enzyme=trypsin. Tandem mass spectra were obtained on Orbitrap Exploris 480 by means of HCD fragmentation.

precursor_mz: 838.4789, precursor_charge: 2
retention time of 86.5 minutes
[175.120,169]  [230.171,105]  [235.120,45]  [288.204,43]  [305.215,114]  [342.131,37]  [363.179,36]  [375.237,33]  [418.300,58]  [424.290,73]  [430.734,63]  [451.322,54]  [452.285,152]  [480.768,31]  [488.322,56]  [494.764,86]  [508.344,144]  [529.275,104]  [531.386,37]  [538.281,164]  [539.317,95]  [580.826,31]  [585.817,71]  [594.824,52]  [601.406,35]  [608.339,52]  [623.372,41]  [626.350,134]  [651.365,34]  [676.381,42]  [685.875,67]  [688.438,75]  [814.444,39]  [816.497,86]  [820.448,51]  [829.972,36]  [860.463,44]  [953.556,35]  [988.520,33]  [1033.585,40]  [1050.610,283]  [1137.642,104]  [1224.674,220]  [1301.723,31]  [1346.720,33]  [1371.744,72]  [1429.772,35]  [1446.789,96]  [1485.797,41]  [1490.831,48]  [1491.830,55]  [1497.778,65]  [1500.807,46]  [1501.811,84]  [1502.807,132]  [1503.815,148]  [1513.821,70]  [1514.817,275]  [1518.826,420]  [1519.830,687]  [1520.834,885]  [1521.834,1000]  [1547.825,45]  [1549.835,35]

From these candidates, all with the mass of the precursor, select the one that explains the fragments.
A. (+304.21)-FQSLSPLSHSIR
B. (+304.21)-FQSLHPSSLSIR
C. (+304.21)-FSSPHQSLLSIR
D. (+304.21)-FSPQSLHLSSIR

C; (+304.21)-FSSPHQSLLSIR.

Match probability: 0.99
Assigned peaks:
- y1, 175.120
- y2, 288.204
- cleaved tag, 305.215
- internal PHQ, 363.179
- y3, 375.237
- a1, 424.290
- b1, 452.285
- y4, 488.322
- b6++, 494.764
- b7-H2O++, 529.275
- b7++, 538.281
- b2, 539.317
- b8-H2O++, 585.817
- b8++, 594.824
- y5, 601.406
- b3-H2O, 608.339
- b3, 626.350
- b9++, 651.365
- internal PHQSLL, 676.381
- b10-H2O++, 685.875
- y6, 688.438
- y7, 816.497
- parent-NH3++, 829.972
- b5, 860.463
- y8, 953.556
- b6, 988.520
- y9-NH3, 1033.585
- y9, 1050.610
- y10, 1137.642
- y11, 1224.674
- b9, 1301.723